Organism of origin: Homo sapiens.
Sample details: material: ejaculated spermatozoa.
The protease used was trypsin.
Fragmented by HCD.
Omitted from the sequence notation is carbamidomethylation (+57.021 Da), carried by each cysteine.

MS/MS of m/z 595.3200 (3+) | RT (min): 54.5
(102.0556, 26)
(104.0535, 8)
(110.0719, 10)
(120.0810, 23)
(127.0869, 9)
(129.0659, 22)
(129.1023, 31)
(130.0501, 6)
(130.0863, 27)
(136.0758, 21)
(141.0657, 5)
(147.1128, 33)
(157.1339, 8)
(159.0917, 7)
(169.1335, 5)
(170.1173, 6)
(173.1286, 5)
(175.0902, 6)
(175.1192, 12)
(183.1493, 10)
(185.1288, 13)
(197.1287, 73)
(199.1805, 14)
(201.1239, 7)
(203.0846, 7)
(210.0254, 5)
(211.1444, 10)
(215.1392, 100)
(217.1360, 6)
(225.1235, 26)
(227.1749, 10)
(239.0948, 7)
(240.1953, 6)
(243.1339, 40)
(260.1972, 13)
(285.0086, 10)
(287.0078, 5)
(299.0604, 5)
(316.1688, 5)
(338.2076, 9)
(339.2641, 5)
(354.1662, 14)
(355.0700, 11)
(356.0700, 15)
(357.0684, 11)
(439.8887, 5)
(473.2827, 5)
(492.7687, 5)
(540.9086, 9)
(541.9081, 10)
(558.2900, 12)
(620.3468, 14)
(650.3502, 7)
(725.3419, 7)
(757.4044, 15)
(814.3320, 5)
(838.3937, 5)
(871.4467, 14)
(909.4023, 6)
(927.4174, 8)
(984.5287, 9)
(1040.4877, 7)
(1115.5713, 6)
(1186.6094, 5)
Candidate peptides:
#1 EIEILAMLNHCSIIK (confident)
Elemental formula: C78H134N20O23S2 | Calculated monoisotopic mass: 1782.9372 Da | Bond coverage: 10 of 14
Marked peaks: 215.1392 (a2) | 243.1339 (b2) | 147.1128 (y1) | 129.1023 (y1-18) | 130.0863 (y1-17) | 102.0556 (a1) | 225.1235 (b2-18) | 757.4044 (y6) | 354.1662 (b3-18) | 199.1805 (internal IL-28) | 620.3468 (y5) | 871.4467 (y7) | 260.1972 (y2) | 185.1288 (internal LA) | 558.2900 (y9^2) | 110.0719 (immonium H) | 227.1749 (internal IL) | 984.5287 (y8) | 104.0535 (immonium M) | 157.1339 (internal LA-28) | 203.0846 (internal AM) | 201.1239 (internal SI) | 650.3502 (y11^2) | 1115.5713 (y9) | 175.0902 (internal AM-28) | 316.1688 (internal LAM) | 492.7687 (y8^2) | 1186.6094 (y10) | 173.1286 (internal SI-28)